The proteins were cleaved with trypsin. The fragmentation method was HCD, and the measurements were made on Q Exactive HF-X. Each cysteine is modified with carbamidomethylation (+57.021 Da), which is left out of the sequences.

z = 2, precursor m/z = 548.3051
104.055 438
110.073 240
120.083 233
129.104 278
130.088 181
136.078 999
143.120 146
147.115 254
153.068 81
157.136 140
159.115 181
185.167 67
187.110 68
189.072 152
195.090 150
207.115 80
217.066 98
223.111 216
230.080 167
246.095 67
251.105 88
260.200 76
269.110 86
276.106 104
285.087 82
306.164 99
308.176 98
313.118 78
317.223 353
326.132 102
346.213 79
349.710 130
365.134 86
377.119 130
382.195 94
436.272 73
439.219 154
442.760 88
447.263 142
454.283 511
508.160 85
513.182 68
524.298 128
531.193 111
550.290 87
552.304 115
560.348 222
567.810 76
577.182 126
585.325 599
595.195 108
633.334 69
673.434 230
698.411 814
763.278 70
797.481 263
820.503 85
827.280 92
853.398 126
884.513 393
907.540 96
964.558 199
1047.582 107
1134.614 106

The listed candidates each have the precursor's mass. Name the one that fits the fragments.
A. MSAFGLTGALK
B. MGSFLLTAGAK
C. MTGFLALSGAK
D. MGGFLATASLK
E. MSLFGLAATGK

B, sequence MGSFLLTAGAK. b and y ions matched: 3 for A, 10 for B, 2 for C, 6 for D and 4 for E.

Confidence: high
Labelled peaks: y1 at 147.115; y4 at 346.213; y5 at 447.263; y6 at 560.348; y7 at 673.434; y8 at 820.503; y9 at 907.540; y10 at 964.558; b2 at 189.072; b3 at 276.106; y1-H2O at 129.104; y1-NH3 at 130.088; imm(M) at 104.055; imm(F) at 120.083